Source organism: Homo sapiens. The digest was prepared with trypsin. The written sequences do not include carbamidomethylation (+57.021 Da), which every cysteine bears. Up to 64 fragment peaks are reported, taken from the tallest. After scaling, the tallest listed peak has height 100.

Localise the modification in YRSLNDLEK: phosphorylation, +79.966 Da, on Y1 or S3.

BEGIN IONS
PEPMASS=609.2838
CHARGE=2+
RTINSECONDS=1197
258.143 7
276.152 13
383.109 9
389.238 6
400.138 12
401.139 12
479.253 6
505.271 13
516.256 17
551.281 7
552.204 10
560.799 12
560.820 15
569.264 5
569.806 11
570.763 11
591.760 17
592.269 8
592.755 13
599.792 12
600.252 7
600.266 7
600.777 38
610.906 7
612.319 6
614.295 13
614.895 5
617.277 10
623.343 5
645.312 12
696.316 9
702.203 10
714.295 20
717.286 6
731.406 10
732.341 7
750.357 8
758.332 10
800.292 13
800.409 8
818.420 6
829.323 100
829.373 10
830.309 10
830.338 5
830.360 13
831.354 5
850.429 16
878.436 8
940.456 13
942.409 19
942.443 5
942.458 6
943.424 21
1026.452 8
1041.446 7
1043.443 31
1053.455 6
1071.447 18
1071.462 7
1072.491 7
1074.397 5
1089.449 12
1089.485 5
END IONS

Agreement with b2 at 400.138 and y7 at 818.420 is found for Y1 but not for S3. The modified residue is Y1: Y(+79.97)RSLNDLEK.

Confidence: secure
Peaks accounted for: 276.15 = y2 +EK; 389.24 = y3 +L; 818.42 = y7; 400.14 = b2 +Y(+79.97)R; 600.25 = b4 +SL; 714.30 = b5 +N; 829.32 = b6 +D; 942.41 = b7 +L; 1071.45 = b8 +E; 258.14 = y2-H2O; 800.41 = y7-H2O; 479.25 = y8-NH3²⁺; 383.11 = b2-NH3; 600.27 = prec-H2O²⁺